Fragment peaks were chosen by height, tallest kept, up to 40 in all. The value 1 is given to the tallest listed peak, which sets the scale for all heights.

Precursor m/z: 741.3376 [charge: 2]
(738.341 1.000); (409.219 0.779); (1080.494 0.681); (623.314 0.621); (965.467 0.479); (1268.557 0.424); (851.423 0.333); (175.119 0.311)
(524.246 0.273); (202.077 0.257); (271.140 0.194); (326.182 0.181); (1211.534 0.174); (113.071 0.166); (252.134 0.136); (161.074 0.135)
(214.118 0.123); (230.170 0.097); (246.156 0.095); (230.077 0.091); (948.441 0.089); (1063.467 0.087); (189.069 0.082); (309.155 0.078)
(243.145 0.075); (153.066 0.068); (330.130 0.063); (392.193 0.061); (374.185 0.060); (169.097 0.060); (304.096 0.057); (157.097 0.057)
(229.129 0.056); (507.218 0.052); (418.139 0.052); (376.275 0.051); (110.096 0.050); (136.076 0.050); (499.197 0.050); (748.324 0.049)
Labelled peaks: Imm-Y (136.076), internal-GV (157.097), internal-GM-CO (161.074), y1 (175.119), internal-GM (189.069), b3 (214.118), y2-NH3 (229.129), internal-DN (230.077), a4 (243.145), y2 (246.156), b4 (271.140), internal-GMD (304.096), internal-DVD (330.130), y3-NH3 (392.193), y3 (409.219), internal-GMDN (418.139), b6-H2O (499.197), y4-NH3 (507.218), y4 (524.246), y5 (623.314), y6 (738.341), y7 (851.423), y8-NH3 (948.441), y8 (965.467), y9-NH3 (1063.467), y9 (1080.494), y10 (1211.534), y11 (1268.557)
Top hit: GGVGMDNIDVDYAR 99%
Formula: C61H96N18O23S; Monoisotopic mass: 1480.6616 Da; Error: -0.7 ppm; Matched intensity: 84%; Cleavages seen: 11 of 13; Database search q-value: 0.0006; Precursor neutral mass: 1480.661 Da; Residues whose order the peaks leave open: G1-V3

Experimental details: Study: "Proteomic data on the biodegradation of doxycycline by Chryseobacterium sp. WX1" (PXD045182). The analysed material came from Chryseobacterium sp. P567. Peptides were generated by digestion with trypsin. The instrument in this experiment was Orbitrap Exploris 480; ions were fragmented by HCD.